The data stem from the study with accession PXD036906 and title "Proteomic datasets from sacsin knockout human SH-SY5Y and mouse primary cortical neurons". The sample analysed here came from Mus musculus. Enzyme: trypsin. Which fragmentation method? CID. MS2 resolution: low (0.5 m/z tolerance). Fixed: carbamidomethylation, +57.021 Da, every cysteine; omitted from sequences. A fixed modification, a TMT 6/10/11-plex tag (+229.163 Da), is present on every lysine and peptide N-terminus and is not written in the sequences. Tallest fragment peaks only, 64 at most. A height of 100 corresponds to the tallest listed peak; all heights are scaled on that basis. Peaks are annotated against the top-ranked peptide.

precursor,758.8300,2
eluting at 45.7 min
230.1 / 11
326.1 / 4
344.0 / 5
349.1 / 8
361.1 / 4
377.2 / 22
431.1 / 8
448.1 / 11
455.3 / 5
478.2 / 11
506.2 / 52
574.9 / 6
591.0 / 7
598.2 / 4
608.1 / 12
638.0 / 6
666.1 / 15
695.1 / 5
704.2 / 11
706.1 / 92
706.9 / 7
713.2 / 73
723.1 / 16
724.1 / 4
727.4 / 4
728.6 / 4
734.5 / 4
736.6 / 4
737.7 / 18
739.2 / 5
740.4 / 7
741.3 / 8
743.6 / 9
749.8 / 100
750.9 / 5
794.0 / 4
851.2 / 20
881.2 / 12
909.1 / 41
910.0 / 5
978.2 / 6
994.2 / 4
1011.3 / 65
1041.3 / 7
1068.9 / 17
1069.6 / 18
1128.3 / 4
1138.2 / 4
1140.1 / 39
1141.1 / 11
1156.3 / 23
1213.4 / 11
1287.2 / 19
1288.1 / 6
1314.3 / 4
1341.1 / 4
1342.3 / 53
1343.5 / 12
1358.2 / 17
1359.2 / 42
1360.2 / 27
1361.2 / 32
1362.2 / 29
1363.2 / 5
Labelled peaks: y(3) +GER = 361.1, y(4) +S = 448.1, y(5) +C = 608.1, y(6) +W = 794.0, y(7) +G = 851.2, y(8) +C = 1011.3, y(9) +E = 1140.1, b(1) +F = 377.2, b(2) +E = 506.2, b(3) +C = 666.1, b(4) +G = 723.1, b(5) +W = 909.1, b(7) +CS = 1156.3, b(8) +G = 1213.4, b(9) +E = 1342.3, y(3)-17 = 344.0, y(4)-17 = 431.1, y(5)-17 = 591.0, y(8)-17 = 994.2, b(7)-18 = 1138.2, a(1) = 349.1, a(2) = 478.2, a(3) = 638.0, a(4) = 695.1, a(5) = 881.2, a(6) = 1041.3, a(7) = 1128.3, a(9) = 1314.3, precursor-18^2 = 749.8, b(4) isotope = 724.1, b(5) isotope = 910.0, y(9) isotope = 1141.1, b(9) isotope = 1343.5
Putative IDs:
1. FECGWCSGER, very strong
Mods: only the fixed ones
Molecular formula: C61[13C]4H94N17[15N]O20S2
Monoisotopic mass: 1515.6438 Da
Precursor mass error: +1.1 ppm
Intensity explained: 55%
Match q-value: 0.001
Protein: Plexin-A2 (Plxna2, P70207)
Protein positions: 821-830
Organism: Mus musculus
Measured neutral mass: 1515.645 Da
Order taken from the database: none